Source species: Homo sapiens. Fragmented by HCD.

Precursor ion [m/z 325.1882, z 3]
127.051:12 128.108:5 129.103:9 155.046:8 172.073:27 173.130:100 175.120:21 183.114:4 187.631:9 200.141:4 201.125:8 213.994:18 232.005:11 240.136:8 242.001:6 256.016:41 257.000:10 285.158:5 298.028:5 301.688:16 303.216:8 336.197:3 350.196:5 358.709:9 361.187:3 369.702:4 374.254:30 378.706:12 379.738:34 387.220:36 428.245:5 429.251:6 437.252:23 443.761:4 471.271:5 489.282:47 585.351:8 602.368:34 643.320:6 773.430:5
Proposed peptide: SLGNLDAKR (0.99)
Modified residues: none; Monoisotopic mass: 972.5352 Da; Matched intensity: 65%; Bond coverage: 8 of 8; Taxon: Homo sapiens; Observed mass: 972.543 Da; Stretches of unproven order: none
Identified fragments:
172.073 GN internal
173.130 a2
175.120 y1
183.114 b2-H2O
187.631 y3^2
200.141 AK internal
201.125 b2
240.136 b3-H2O
285.158 LGN internal
301.688 y5^2
303.216 y2
350.196 y6-NH3^2
358.709 y6^2
374.254 y3
378.706 y7-NH3^2
387.220 y7^2
443.761 y8^2
471.271 y4-H2O
489.282 y4
602.368 y5
773.430 y7